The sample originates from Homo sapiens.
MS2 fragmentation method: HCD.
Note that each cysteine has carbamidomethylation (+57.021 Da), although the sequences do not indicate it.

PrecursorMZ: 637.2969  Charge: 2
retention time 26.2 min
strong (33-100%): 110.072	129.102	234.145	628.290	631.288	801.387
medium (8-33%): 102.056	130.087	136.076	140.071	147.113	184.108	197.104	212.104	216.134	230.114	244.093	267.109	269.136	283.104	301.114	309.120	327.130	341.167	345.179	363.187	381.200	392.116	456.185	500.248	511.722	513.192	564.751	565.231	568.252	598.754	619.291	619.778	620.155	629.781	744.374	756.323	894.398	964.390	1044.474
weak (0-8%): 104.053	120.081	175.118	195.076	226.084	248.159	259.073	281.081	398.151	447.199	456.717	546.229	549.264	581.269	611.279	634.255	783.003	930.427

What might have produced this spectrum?
QTNEGIMHESK (very strong)

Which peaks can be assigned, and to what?
147.113,y1
234.145,y2
363.187,y3
500.248,y4
631.288,y5
744.374,y6
801.387,y7
930.427,y8
1044.474,y9
230.114,b2
129.102,y1-18
130.087,y1-17
216.134,y2-18
345.179,y3-18
456.717,y8-18^2
564.751,y10-17^2
212.104,b2-18
327.130,b3-17
513.192,b5-17
756.323,b7-18
447.199,b8-18^2
511.722,b9-18^2
628.290,parent-18^2
226.084,internal NE-18
244.093,internal NE
267.109,internal HE
283.104,internal NEG-18
301.114,internal NEG
398.151,internal MHE
102.056,imm. E
104.053,imm. M
110.072,imm. H

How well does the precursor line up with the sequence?
Against the calculated m/z of 637.2957, the error is +1.9 ppm.

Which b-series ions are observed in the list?
b2.